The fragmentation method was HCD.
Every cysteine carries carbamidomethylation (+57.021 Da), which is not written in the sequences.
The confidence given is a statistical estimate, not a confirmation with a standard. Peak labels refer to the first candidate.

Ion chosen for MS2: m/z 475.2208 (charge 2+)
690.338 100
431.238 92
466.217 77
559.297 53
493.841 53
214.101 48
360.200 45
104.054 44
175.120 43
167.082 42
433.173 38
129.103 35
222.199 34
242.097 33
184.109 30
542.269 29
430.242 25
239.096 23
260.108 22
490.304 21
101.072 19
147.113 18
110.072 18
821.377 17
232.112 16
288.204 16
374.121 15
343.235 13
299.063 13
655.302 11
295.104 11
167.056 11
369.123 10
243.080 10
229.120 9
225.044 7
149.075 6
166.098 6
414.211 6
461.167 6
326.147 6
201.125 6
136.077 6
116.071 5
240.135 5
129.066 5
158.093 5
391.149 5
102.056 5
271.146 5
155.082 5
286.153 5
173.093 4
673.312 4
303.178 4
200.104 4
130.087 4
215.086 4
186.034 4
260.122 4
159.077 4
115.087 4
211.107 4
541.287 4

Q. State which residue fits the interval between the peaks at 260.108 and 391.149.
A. A residue mass of 131.040, that of methionine (M), matches the observed gap of 131.041.

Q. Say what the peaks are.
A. [(175.120, "y1 +R"), (303.178, "y2 +Q"), (360.200, "y3 +G"), (431.238, "y4 +A"), (559.297, "y5 +Q"), (690.338, "y6 +M"), (821.377, "y7 +M"), (260.108, "b2 +QM"), (391.149, "b3 +M"), (158.093, "y1-17"), (286.153, "y2-17"), (414.211, "y4-17"), (542.269, "y5-17"), (673.312, "y6-17"), (242.097, "b2-18"), (243.080, "b2-17"), (374.121, "b3-17"), (101.072, "a1"), (232.112, "a2"), (466.217, "precursor-18^2"), (129.066, "internal AG"), (200.104, "internal QA"), (104.054, "imm M")]

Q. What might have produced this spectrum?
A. QMMQAGQR (confident, 99%)

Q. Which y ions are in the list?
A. y1, y2, y3, y4, y5, y6 and y7.

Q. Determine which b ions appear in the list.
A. b2 and b3.

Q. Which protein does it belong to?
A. Lon protease homolog, mitochondrial (LONP1, P36776), residues 316 to 323.

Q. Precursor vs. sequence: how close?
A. Error in ppm: +0.1 (calculated m/z 475.2208).